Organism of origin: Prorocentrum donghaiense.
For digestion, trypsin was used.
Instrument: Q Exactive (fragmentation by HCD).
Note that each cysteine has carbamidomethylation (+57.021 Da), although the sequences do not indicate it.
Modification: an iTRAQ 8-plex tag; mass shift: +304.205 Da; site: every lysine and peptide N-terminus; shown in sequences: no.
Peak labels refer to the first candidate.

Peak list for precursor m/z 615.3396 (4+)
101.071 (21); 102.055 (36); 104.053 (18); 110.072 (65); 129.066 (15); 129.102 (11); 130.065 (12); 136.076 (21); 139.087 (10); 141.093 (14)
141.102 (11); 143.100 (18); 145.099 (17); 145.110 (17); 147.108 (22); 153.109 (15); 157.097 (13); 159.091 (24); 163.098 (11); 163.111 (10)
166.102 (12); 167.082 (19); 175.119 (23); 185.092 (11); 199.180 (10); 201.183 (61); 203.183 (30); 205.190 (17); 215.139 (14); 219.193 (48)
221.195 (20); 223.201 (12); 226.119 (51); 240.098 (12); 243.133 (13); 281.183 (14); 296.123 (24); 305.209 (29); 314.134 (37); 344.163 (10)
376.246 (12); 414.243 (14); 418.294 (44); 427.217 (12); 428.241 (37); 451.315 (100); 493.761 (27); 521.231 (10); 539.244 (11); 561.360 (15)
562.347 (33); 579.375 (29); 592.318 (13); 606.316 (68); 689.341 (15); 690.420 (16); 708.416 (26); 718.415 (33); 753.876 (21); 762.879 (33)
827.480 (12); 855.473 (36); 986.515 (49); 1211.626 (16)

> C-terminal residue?
It is lysine (K).

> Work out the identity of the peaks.
101.071 [immonium Q], 102.055 [immonium E], 104.053 [immonium M], 110.072 [immonium H], 157.097 [PS-CO internal], 159.091 [immonium W], 167.082 [PS-H2O internal], 185.092 [PS internal], 215.139 [EL-CO internal], 226.119 [PQ internal], 243.133 [EL internal], 296.123 [PSE-H2O internal], 305.209 [cleaved tag], 314.134 [PSE internal], 418.294 [b1], 427.217 [PSEL internal], 428.241 [b4++], 451.315 [y1], 493.761 [b5++], 539.244 [PQPSE internal], 561.360 [y2-H2O], 562.347 [y2-NH3], 579.375 [y2], 606.316 [b7++], 690.420 [a3], 708.416 [y3], 718.415 [b3], 753.876 [b10-H2O++], 762.879 [b10++], 827.480 [a4], 855.473 [b4], 986.515 [b5], 1211.626 [b7]

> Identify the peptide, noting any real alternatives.
LWNHMPQPSELLEQK
How sure: 0.99